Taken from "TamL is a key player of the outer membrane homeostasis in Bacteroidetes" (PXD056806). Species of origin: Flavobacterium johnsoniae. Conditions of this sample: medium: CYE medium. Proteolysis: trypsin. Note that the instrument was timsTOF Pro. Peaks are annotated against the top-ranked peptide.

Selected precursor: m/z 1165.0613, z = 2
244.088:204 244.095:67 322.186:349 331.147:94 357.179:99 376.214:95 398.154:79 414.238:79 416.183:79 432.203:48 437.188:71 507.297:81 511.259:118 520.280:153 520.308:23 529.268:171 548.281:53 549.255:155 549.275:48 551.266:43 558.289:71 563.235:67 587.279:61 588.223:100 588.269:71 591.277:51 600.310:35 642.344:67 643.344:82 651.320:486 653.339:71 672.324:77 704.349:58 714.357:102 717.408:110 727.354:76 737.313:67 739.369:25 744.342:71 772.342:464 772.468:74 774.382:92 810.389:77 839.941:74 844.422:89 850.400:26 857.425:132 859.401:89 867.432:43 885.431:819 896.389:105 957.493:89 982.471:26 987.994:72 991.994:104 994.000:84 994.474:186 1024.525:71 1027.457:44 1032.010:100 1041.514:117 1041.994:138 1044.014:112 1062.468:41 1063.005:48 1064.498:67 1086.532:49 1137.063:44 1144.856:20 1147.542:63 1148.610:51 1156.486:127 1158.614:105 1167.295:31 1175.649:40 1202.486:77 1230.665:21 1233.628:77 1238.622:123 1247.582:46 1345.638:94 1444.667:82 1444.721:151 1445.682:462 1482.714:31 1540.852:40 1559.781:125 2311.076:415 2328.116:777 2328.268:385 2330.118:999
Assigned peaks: {"y2": 322.186, "y5": 651.320, "y12": 1444.667, "b2": 244.095, "b4": 416.183, "b5": 529.268, "b8": 772.342, "b9": 885.431, "b10": 982.471, "b13": 1345.638, "b5-H2O": 511.259, "b9-H2O": 867.432, "int AIGD": 357.179}
Candidates:
1) DQTAIGDAIPDFTYAVTNNFR (confidence 90%)
PTMs: none
Monoisotopic mass: 2328.1022 Da
Intensity explained: 25%
Source protein: TonB-linked outer membrane protein, SusC/RagA family (SAMN05444388_11719, A0A1M5VEM4)
Residues: 854-874
Protein's organism: Flavobacterium johnsoniae
Precursor neutral mass: 2328.108 Da